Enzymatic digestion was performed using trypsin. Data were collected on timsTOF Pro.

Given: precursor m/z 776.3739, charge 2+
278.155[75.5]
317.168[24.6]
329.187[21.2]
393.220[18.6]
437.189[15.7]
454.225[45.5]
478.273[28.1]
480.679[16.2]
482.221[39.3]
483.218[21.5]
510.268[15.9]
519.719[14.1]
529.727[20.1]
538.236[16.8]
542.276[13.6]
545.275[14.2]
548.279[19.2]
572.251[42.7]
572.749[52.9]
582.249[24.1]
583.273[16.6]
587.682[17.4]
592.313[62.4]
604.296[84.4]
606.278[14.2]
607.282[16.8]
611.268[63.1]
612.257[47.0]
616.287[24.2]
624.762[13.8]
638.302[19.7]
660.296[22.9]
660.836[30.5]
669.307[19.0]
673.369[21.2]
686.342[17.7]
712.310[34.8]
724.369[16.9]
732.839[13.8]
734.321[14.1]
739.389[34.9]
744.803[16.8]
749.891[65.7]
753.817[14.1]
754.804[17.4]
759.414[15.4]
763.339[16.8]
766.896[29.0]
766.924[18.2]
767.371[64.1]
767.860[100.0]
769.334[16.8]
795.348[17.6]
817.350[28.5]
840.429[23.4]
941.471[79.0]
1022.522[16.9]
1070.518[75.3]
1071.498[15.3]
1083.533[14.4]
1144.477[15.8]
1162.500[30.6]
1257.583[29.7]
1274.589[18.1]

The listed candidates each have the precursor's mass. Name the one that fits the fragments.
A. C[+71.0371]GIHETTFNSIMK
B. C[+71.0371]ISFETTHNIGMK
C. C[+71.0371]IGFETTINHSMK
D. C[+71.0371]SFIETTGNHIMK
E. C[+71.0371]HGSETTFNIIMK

C[+71.0371]GIHETTFNSIMK, listed as A.

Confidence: near certain
Labelled peaks: y2 at 278.155, a3 at 317.168, a4 at 454.225, y4 at 478.273, b4 at 482.221, b10-H2O 2+ at 572.251, b10-NH3 2+ at 572.749, y5 at 592.313, y10 2+ at 604.296, b5 at 611.268, y11 2+ at 660.836, b6 at 712.310, y6 at 739.389, precursor-H2O 2+ at 767.371, precursor-NH3 2+ at 767.860, b7-H2O at 795.348, y7 at 840.429, y8 at 941.471, y9 at 1070.518, b10-NH3 at 1144.477, b11 at 1274.589